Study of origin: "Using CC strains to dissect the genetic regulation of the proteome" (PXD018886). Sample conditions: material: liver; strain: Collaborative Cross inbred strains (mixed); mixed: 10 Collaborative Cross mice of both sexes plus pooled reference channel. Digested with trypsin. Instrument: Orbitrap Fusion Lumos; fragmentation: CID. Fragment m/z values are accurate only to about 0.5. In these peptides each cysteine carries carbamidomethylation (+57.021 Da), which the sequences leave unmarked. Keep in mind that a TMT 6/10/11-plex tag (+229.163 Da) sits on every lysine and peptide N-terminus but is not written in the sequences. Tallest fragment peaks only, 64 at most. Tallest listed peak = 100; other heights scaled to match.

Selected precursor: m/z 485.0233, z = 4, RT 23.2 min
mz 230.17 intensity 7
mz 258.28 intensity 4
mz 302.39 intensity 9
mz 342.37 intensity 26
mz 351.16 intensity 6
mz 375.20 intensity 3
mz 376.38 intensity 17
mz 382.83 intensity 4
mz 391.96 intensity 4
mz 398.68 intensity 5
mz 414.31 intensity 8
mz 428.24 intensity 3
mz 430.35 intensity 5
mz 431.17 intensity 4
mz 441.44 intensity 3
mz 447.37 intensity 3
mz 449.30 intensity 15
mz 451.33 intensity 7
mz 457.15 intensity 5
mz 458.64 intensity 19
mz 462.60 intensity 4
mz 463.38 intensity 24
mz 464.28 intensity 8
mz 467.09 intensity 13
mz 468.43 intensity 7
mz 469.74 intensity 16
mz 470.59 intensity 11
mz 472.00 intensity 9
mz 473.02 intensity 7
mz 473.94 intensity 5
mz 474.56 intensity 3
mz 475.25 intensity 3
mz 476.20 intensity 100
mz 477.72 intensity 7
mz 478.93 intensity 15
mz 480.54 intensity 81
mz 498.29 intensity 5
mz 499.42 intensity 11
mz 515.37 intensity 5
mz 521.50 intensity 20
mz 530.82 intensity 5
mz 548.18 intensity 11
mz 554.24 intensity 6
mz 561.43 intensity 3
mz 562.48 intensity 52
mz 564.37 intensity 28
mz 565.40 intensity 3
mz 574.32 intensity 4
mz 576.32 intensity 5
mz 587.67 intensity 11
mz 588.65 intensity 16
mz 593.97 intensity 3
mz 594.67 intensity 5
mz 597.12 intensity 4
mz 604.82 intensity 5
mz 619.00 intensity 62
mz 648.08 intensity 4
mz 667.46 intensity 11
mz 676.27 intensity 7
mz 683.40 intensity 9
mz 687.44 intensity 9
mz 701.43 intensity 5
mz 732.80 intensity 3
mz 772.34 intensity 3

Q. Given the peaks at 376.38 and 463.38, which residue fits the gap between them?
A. Between the peaks lies a gap of 87.00, matching serine (S), for which the residue mass is 87.03.

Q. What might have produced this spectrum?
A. {"REMVSQYLHTSK": "99%"}

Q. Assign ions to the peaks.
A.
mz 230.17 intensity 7 [?]
mz 258.28 intensity 4 [?]
mz 302.39 intensity 9 [?]
mz 342.37 intensity 26 [?]
mz 351.16 intensity 6 [?]
mz 375.20 intensity 3 [?]
mz 376.38 intensity 17 [y1]
mz 382.83 intensity 4 [?]
mz 391.96 intensity 4 [?]
mz 398.68 intensity 5 [?]
mz 414.31 intensity 8 [?]
mz 428.24 intensity 3 [?]
mz 430.35 intensity 5 [?]
mz 431.17 intensity 4 [?]
mz 441.44 intensity 3 [?]
mz 447.37 intensity 3 [?]
mz 449.30 intensity 15 [?]
mz 451.33 intensity 7 [?]
mz 457.15 intensity 5 [?]
mz 458.64 intensity 19 [?]
mz 462.60 intensity 4 [?]
mz 463.38 intensity 24 [y2]
mz 464.28 intensity 8 [y2 M+1]
mz 467.09 intensity 13 [?]
mz 468.43 intensity 7 [?]
mz 469.74 intensity 16 [?]
mz 470.59 intensity 11 [?]
mz 472.00 intensity 9 [b6-H2O++]
mz 473.02 intensity 7 [?]
mz 473.94 intensity 5 [?]
mz 474.56 intensity 3 [?]
mz 475.25 intensity 3 [?]
mz 476.20 intensity 100 [?]
mz 477.72 intensity 7 [?]
mz 478.93 intensity 15 [?]
mz 480.54 intensity 81 [?]
mz 498.29 intensity 5 [?]
mz 499.42 intensity 11 [?]
mz 515.37 intensity 5 [b2]
mz 521.50 intensity 20 [b11+++]
mz 530.82 intensity 5 [?]
mz 548.18 intensity 11 [?]
mz 554.24 intensity 6 [?]
mz 561.43 intensity 3 [?]
mz 562.48 intensity 52 [b7++]
mz 564.37 intensity 28 [y3]
mz 565.40 intensity 3 [y3 M+1]
mz 574.32 intensity 4 [?]
mz 576.32 intensity 5 [?]
mz 587.67 intensity 11 [?]
mz 588.65 intensity 16 [?]
mz 593.97 intensity 3 [?]
mz 594.67 intensity 5 [?]
mz 597.12 intensity 4 [?]
mz 604.82 intensity 5 [?]
mz 619.00 intensity 62 [b8++]
mz 648.08 intensity 4 [?]
mz 667.46 intensity 11 [?]
mz 676.27 intensity 7 [?]
mz 683.40 intensity 9 [y4-H2O]
mz 687.44 intensity 9 [b9++]
mz 701.43 intensity 5 [y4]
mz 732.80 intensity 3 [?]
mz 772.34 intensity 3 [?]